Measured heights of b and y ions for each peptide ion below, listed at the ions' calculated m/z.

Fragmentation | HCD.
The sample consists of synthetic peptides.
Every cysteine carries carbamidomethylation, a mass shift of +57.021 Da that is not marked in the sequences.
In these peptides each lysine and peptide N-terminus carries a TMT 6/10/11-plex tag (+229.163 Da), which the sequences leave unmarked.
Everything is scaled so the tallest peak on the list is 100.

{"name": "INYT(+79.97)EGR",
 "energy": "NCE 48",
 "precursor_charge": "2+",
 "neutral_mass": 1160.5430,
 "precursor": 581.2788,
 "peaks": {"175.119": [89, "y1"], "232.140": [100, "y2"], "343.254": [48, "b1"], "361.183": [8, "y3"], "457.297": [77, "b2"], "620.361": [18, "b3"]}}

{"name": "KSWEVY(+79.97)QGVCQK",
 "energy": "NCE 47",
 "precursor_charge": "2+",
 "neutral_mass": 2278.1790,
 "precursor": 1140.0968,
 "peaks": {"376.276": [78, "y1"], "504.334": [29, "y2"], "587.428": [100, "b1"], "664.365": [38, "y3"], "666.344": [4, "b6++"], "674.460": [41, "b2"], "763.433": [7, "y4"], "820.455": [17, "y5"], "860.539": [22, "b3"], "989.582": [55, "b4"], "1088.651": [11, "b5"]}}

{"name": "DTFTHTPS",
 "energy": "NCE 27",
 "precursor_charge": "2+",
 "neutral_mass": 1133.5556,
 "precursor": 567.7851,
 "peaks": {"203.103": [59, "y2"], "304.150": [11, "y3"], "345.197": [1, "b1"], "416.214": [44, "b5++"], "441.209": [1, "y4"], "446.245": [2, "b2"], "466.737": [100, "b6++"], "515.264": [5, "b7++"], "593.313": [4, "b3"], "694.361": [26, "b4"], "831.420": [26, "b5"], "932.468": [54, "b6"]}}

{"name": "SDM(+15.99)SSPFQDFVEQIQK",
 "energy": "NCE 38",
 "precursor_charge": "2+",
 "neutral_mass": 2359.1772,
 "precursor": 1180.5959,
 "peaks": {"317.202": [20, "b1"], "376.276": [77, "y1"], "432.229": [100, "b2"], "504.334": [70, "y2"], "617.418": [39, "y3"], "666.297": [11, "b4"], "745.477": [35, "y4"], "753.329": [22, "b5"], "874.520": [37, "y5"], "973.588": [16, "y6"], "997.450": [9, "b7"], "1120.656": [28, "y7"], "1235.683": [12, "y8"], "1240.535": [8, "b9"], "1363.742": [10, "y9"]}}

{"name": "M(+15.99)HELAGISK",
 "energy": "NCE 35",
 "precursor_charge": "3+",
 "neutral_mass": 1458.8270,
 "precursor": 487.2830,
 "peaks": {"257.636": [21, "b2++"], "322.157": [100, "b3++"], "376.276": [18, "y1"], "377.206": [4, "b1"], "378.699": [30, "b4++"], "414.218": [12, "b5++"], "442.729": [15, "b6++"], "463.308": [73, "y2"], "514.265": [21, "b2"], "576.392": [9, "y3"], "633.413": [33, "y4"], "643.307": [13, "b3"], "704.450": [23, "y5"], "756.391": [2, "b4"], "817.534": [4, "y6"], "827.428": [1, "b5"], "884.450": [3, "b6"]}}

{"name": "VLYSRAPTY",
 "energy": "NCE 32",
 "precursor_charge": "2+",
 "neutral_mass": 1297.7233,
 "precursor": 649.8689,
 "peaks": {"329.239": [75, "b1"], "380.182": [50, "y3"], "424.763": [75, "b5++"], "442.323": [25, "b2"], "605.386": [25, "b3"], "857.415": [50, "y7"], "970.499": [100, "y8"]}}